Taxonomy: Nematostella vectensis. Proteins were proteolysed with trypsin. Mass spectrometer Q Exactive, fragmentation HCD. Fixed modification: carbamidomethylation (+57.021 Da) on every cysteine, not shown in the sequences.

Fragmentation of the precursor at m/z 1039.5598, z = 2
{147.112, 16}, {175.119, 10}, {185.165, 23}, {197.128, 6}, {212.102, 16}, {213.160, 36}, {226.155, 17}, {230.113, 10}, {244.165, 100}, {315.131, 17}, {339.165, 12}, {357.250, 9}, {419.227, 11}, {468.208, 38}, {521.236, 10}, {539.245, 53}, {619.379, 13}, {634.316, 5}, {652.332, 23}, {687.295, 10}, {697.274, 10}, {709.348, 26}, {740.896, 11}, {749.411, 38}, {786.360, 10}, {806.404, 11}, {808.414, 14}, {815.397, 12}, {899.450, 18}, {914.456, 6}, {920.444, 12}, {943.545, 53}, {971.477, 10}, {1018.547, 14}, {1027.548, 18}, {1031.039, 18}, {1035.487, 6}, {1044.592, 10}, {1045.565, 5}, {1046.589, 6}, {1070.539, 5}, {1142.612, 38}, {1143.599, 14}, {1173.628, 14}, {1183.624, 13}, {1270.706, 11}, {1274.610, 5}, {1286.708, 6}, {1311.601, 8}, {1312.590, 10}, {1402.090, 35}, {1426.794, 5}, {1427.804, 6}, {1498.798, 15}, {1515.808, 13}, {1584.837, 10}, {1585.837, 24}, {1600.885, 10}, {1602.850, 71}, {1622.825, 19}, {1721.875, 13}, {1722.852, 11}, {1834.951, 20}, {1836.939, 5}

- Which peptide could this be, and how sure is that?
  (pyro)-QINEAIGVKPPFETDVIPK
Confidence: high, 99%

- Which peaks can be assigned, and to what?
  y1	147.112
int. VI-CO	185.165
a2	197.128
int. VI	213.160
y2-H2O	226.155
y2	244.165
int. NEA	315.131
b3	339.165
y3	357.250
b4	468.208
b5-H2O	521.236
b5	539.245
b6-H2O	634.316
b6	652.332
int. PPFETD	687.295
b7	709.348
b8	808.414
y9-H2O	1027.548
parent-NH3²⁺	1031.039
y9	1045.565
y10	1142.612
y11	1270.706
y13	1426.794
y13 M+1	1427.804
b15	1622.825
b16	1721.875
b17	1834.951

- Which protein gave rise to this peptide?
  2,3-bisphosphoglycerate-independent phosphoglycerate mutase (NEMVEDRAFT_v1g183697, A7RZB7), residues 272 to 290 (other genes whose proteins hold it: 1).

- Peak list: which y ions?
  y1, y2, y3, y9, y10, y11 and y13.

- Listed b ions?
  b3, b4, b5, b6, b7, b8, b15, b16 and b17.

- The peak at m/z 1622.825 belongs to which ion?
  The ion b15 accounts for m/z 1622.825: the first 15 residues (QINEAIGVKPPFETD), charge 1+.